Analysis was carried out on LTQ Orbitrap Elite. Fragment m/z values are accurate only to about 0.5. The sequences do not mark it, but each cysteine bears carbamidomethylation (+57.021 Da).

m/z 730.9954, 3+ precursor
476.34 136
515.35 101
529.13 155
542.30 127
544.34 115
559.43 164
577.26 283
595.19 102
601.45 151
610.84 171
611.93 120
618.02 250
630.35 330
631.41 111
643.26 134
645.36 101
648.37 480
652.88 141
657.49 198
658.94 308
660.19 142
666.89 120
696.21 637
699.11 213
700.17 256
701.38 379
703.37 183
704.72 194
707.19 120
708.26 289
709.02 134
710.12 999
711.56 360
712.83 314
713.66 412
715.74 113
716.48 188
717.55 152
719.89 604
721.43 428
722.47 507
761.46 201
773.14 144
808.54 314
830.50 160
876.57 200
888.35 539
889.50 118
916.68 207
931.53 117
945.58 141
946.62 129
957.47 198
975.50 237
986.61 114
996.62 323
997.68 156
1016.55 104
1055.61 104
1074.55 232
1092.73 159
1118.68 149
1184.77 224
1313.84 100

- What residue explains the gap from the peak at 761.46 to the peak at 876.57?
  Difference 115.11, in line with aspartate (D) (residue mass 115.03).

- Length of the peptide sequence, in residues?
  It contains 19 residues.

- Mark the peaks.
  577.26 -> y5, 648.37 -> y6, 652.88 -> y12++, 715.74 -> b12++, 761.46 -> y7, 876.57 -> y8, 957.47 -> b8-NH3, 1118.68 -> y10

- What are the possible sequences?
    (ac)-GDRCQDLSVNQDLADTDAR, probability 99%

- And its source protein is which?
  Annexin A1 (Anxa1, P10107), residues 186 to 204.

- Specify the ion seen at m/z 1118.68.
  The signal at m/z 1118.68 is annotated y10: the last 10 residues (NQDLADTDAR), charge 1+.